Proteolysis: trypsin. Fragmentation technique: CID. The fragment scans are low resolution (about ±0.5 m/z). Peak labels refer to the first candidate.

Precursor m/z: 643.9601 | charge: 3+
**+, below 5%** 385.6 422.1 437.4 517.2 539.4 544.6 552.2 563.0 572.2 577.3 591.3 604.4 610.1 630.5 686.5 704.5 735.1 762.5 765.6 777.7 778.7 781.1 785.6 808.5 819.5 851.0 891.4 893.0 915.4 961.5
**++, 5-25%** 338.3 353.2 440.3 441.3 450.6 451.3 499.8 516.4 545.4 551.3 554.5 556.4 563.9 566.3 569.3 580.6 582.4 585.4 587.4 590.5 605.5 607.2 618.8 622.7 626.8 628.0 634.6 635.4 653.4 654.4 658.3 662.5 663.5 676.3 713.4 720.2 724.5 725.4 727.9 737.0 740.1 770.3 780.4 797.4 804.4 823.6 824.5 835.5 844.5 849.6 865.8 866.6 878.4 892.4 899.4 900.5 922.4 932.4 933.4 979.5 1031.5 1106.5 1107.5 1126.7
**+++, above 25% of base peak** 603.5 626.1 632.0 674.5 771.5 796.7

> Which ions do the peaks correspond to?
771.5	y14-H2O++
663.5	y12++
653.4	b12-H2O++
780.4	y14++
607.2	y5
835.5	y7
563.9	y10++
628.0	y11++
804.4	b7
720.2	b13++ or y6
979.5	y9
737.0	y13++
353.2	b3-H2O
587.4	b5-H2O
658.3	b6-H2O
844.5	y15++
922.4	y8
1126.7	y10
676.3	b6
440.3	b4-H2O

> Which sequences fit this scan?
1) ELQSFAQFGSDLDEDTK, confident, 99%

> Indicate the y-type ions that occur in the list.
y5, y7, y8, y9, y10, y11, y12, y13, y14 and y15.